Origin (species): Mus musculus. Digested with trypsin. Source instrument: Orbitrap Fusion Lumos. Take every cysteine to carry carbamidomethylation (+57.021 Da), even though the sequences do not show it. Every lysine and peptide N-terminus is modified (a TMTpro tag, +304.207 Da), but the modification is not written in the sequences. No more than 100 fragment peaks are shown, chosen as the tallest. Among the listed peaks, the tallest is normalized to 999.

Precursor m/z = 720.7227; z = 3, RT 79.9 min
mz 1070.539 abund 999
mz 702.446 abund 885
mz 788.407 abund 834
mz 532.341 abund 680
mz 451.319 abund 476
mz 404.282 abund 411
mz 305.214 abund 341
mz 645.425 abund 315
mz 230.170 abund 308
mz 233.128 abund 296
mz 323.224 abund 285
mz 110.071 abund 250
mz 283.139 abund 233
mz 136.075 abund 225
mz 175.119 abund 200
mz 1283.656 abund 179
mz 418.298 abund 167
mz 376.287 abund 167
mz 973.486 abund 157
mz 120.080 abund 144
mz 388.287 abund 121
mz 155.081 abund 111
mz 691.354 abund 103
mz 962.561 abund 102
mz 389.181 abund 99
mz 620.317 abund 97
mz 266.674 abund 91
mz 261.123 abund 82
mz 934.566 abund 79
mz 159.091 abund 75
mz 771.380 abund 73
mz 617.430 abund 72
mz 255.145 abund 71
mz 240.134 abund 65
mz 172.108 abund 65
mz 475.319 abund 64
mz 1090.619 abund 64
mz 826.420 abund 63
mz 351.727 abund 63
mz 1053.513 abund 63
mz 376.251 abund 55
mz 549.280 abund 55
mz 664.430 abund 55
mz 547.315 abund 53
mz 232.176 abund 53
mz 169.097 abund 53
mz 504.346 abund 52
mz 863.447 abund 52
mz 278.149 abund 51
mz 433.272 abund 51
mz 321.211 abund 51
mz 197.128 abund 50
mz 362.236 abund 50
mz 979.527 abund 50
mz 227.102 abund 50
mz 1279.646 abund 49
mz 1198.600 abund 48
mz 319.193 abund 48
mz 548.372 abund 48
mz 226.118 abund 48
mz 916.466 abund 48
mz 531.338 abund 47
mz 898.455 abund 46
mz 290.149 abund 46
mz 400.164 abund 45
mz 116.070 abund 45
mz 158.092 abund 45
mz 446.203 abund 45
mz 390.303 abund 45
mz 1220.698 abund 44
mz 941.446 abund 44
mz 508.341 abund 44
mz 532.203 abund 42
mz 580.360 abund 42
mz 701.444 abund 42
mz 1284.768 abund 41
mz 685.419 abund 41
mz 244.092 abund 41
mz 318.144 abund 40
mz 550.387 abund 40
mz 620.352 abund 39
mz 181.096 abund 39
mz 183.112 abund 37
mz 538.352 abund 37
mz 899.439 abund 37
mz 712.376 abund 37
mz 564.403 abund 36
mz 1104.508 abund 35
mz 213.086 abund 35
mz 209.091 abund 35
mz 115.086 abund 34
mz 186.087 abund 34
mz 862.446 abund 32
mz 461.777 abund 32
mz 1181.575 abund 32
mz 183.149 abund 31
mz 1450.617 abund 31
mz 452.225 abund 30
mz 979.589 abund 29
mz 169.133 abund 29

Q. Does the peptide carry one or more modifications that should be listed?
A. Modifications to report: none.

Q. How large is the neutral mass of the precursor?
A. The expression (m/z − 1.00728) × 3 evaluates to 2159.146 Da.

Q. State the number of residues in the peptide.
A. Length: 17 residues.

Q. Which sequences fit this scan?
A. VQLGPYQPGQPAACTLR, probability 0.99

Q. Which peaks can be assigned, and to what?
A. 175.119 [y1]; 549.280 [y4]; 620.317 [y5]; 691.354 [y6]; 788.407 [y7]; 916.466 [y8]; 973.486 [y9]; 1070.539 [y10]; 1198.600 [y11]; 404.282 [b1]; 532.341 [b2]; 645.425 [b3]; 702.446 [b4]; 962.561 [b6]; 1090.619 [b7]; 158.092 [y1-NH3]; 771.380 [y7-NH3]; 898.455 [y8-H2O]; 899.439 [y8-NH3]; 1053.513 [y10-NH3]; 1181.575 [y11-NH3]; 685.419 [b4-NH3]; 376.287 [a1]; 504.346 [a2]; 617.430 [a3]; 934.566 [a6]; 155.081 [int GP]; 169.097 [int PA]; 186.087 [int GQ]; 226.118 [int QP]; 233.128 [int PY-CO]; 240.134 [int PAA]; 261.123 [int PY]; 283.139 [int QPG]; 318.144 [int GPY]; 389.181 [int PYQ]; 400.164 [int PAAC]; 446.203 [int GPYQ]; 136.075 [Y immonium]; 305.214 [intact tag]

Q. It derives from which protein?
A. FERM domain-containing protein 8 (Frmd8, Q3UFK8), residues 178 to 194.

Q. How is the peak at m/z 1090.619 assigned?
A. m/z 1090.619 is b7: the first 7 residues (VQLGPYQ), charge 1+.

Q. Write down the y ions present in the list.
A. y1, y4, y5, y6, y7, y8, y9, y10 and y11.

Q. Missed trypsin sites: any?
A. No missed sites.